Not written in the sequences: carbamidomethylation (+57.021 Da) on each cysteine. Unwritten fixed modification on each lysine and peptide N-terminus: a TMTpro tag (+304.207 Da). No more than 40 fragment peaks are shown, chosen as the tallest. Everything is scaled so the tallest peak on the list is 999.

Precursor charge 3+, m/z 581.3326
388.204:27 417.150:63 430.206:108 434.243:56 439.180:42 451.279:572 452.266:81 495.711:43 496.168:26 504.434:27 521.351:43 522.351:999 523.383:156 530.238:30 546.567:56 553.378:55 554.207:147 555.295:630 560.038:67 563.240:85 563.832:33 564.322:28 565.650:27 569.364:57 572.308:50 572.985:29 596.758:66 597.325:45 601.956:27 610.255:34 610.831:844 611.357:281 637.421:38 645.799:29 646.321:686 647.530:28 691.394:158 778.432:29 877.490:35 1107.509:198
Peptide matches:
#1 ETGVSVDDIAK (high)
Chemical formula: C63[13C]14H130N14[15N]4O26; Calculated monoisotopic mass: 1740.9755 Da; Share of listed intensity explained: 25%; Bond coverage: 6 of 10; Protein: Glycine dehydrogenase (decarboxylating) (gcvP, A0A291Q3R1); Protein positions: 827-837; Protein's organism: Streptomyces formicae; Residues whose order the peaks leave open: T2-V4, A10-K11
Peak labels: {"y_2+": 522.35, "b_8+": 1107.51, "b_4+": 691.39, "b_1+": 434.24, "b_6+": 877.49, "b_5+": 778.43, "a_3+": 564.32}

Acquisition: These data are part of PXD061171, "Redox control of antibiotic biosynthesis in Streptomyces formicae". The sample is from Streptomyces formicae. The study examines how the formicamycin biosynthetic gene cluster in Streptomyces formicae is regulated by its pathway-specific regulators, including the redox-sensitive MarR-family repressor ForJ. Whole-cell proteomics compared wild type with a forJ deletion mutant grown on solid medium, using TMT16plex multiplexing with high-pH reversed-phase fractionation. Protease: trypsin. Setup: Orbitrap Eclipse, CID.